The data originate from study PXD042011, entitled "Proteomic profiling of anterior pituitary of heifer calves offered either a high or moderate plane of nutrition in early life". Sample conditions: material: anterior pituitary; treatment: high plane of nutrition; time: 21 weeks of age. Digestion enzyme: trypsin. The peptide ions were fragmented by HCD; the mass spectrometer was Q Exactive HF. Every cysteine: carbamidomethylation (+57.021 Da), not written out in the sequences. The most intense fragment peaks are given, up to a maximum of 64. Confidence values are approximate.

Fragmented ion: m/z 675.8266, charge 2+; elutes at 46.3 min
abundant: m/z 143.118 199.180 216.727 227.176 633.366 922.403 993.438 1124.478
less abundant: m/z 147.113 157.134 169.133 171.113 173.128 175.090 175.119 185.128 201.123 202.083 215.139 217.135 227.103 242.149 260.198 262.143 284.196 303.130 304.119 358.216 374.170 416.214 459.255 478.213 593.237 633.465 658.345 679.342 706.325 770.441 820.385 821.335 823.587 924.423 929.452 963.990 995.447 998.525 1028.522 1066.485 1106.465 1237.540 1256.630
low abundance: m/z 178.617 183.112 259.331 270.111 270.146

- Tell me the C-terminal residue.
  Lysine, symbol K.

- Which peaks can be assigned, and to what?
  147.113: y1 +K, 262.143: y2 +D, 478.213: y4 +SE, 593.237: y5 +D, 706.325: y6 +L, 922.403: y8 +TD, 993.438: y9 +A, 1124.478: y10 +M, 227.176: b2 +IL, 358.216: b3 +M, 1106.465: y10-H2O, 199.180: a2

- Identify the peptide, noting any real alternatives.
  ILMATDLDSEDK (prob. 0.99)